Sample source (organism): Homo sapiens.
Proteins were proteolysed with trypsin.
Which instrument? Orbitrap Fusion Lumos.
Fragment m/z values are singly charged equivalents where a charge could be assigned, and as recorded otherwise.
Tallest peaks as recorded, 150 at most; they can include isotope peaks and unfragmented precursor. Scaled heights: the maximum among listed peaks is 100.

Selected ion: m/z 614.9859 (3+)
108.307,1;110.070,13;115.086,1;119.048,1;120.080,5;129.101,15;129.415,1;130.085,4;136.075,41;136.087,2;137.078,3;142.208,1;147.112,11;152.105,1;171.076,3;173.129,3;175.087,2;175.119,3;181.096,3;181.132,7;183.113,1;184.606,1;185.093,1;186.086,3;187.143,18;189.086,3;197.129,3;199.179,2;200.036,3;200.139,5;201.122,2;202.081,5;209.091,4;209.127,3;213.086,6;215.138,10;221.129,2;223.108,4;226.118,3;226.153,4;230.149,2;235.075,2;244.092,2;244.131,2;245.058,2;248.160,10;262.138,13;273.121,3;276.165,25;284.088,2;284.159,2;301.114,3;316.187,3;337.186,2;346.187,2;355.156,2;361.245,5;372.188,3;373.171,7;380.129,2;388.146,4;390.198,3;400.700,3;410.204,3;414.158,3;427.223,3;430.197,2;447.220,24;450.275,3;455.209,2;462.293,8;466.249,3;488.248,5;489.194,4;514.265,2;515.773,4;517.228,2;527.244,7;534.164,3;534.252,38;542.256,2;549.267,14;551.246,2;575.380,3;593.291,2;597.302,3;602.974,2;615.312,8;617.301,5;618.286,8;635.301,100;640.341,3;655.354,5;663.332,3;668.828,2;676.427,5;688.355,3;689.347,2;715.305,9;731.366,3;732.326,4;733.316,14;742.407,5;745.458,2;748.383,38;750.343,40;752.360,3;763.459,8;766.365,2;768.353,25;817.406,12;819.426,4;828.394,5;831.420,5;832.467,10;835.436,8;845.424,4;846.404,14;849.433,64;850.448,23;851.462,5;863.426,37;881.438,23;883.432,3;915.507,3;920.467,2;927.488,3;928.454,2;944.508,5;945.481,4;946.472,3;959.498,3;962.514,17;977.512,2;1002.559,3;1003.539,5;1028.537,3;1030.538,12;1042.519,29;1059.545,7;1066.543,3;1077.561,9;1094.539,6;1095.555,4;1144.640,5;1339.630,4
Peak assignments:
| m/z | ion |
|---|---|
| 147.112 | y1 |
| 262.138 | y2 |
| 390.198 | y3 |
| 447.220 | y4 |
| 534.252 | y5 |
| 635.301 | y6 |
| 748.383 | y7 |
| 849.433 | y8 |
| 962.514 | y9 |
| 768.353 | b7 |
| 881.438 | b8 |
| 655.354 | b12++ |
| 129.101 | y1-H2O |
| 130.085 | y1-NH3 |
| 244.131 | y2-H2O |
| 372.188 | y3-H2O |
| 373.171 | y3-NH3 |
| 430.197 | y4-NH3 |
| 517.228 | y5-NH3 |
| 831.420 | y8-H2O |
| 944.508 | y9-H2O |
| 945.481 | y9-NH3 |
| 209.091 | b2-H2O |
| 337.186 | b3-H2O |
| 549.267 | b5-H2O |
| 750.343 | b7-H2O |
| 863.426 | b8-H2O |
| 1077.561 | b10-H2O |
| 171.076 | internal-TS-H2O |
| 185.093 | internal-PD-CO |
| 186.086 | internal-GQ |
| 187.143 | internal-LT-CO |
| 189.086 | internal-TS |
| 197.129 | internal-LT-H2O |
| 202.081 | internal-SN |
| 213.086 | internal-PD |
| 215.138 | internal-LT |
| 226.153 | internal-PK |
| 244.092 | internal-QD |
| 273.121 | internal-SGQ |
| 301.114 | internal-GQD |
| 316.187 | internal-TIT |
| 388.146 | internal-SGQD |
| 527.244 | internal-PDSNL |
Leading candidate: EPKPDSNLLTITSGQDK
Confidence: 99%
Modified residues: none | Error: -0.7 ppm | Intensity explained: 54% | Bond coverage: 10 of 16 | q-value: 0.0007 | Protein: Protein AF-9 (MLLT3, P42568) | Residues: 262-278 | Species: Homo sapiens | Neutral mass: 1841.936 Da | Order not shown by the fragments: E1-N7